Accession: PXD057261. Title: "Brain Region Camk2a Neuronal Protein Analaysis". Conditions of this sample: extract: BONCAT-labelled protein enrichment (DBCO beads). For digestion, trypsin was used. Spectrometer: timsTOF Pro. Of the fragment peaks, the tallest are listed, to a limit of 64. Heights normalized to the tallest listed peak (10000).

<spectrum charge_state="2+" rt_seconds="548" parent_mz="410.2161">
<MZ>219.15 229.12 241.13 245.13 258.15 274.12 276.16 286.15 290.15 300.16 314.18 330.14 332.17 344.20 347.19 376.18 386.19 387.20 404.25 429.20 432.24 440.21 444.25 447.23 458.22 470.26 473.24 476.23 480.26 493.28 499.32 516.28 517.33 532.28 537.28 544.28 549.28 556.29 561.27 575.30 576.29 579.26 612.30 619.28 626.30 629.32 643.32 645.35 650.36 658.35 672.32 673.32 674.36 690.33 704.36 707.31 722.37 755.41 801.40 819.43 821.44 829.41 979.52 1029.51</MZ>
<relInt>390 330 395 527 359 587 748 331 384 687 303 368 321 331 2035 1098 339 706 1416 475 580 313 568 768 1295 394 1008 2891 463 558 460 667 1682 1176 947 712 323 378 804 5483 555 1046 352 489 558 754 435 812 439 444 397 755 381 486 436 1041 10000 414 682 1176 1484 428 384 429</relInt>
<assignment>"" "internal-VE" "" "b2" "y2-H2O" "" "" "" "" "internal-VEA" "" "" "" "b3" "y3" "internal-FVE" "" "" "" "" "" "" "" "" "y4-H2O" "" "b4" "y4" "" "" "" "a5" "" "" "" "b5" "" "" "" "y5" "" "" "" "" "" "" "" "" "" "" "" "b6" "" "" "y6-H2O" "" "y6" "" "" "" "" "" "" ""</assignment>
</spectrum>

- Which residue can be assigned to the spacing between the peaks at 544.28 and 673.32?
  The step is 129.04; glutamate (E) has residue mass 129.04 and matches it.

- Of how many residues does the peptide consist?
  The peptide is 7 residues long.

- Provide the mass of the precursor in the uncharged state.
  818.418 Da, where the mass equals 2 times (m/z − 1.00728).

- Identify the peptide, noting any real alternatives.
  PFVEAEK
Conf.: high

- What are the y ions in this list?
  y3, y4, y5 and y6.